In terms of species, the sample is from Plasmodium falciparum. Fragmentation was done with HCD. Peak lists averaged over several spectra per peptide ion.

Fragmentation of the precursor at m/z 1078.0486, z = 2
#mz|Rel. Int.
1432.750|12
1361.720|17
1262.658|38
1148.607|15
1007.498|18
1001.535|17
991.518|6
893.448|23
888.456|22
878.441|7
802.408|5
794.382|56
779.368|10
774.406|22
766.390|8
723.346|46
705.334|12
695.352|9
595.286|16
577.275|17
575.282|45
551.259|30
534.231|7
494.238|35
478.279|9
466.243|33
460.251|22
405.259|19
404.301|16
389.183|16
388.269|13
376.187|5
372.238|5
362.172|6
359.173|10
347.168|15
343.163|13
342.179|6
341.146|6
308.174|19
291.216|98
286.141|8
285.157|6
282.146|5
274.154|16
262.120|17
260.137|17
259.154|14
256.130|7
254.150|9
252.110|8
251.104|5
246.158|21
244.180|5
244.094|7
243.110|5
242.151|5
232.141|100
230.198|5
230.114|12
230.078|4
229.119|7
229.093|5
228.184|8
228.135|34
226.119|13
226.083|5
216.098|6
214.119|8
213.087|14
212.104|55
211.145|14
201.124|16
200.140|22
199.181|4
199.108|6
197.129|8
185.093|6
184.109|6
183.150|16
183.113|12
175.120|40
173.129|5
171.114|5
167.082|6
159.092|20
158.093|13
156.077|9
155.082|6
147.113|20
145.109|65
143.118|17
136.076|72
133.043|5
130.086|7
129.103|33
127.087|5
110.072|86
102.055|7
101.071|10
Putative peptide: (+144.10)-EGYTQAVNFLNNSILDGR
Reliability: 99%
Lower-ranked matches: none close
PTMs: an iTRAQ 4-plex tag on the N-terminus
Molecular formula: C91[13C]3H147N26[15N]O31
Backbone bonds with an ion: 14 of 17
Peak labels: {"y(1)": 175.120, "y(2)": 232.141, "y(3)": 347.168, "y(4)": 460.251, "y(7)": 774.406, "y(8)": 888.456, "y(9)": 1001.535, "y(10)": 1148.607, "y(11)": 1262.658, "y(12)": 1361.720, "y(13)": 1432.750, "b(1)": 274.154, "b(3)": 494.238, "b(4)": 595.286, "b(5)": 723.346, "b(6)": 794.382, "b(7)": 893.448, "b(8)": 1007.498, "y(1)-NH3": 158.093, "b(4)-H2O": 577.275, "b(5)-H2O": 705.334, "a(1)": 246.158, "a(3)": 466.243, "a(5)": 695.352, "a(6)": 766.390, "internal AVN": 285.157, "internal LDG": 286.141, "internal LNN": 342.179, "imm(Q)": 101.071, "imm(E)": 102.055, "imm(Y)": 136.076, "tag ion": 145.109}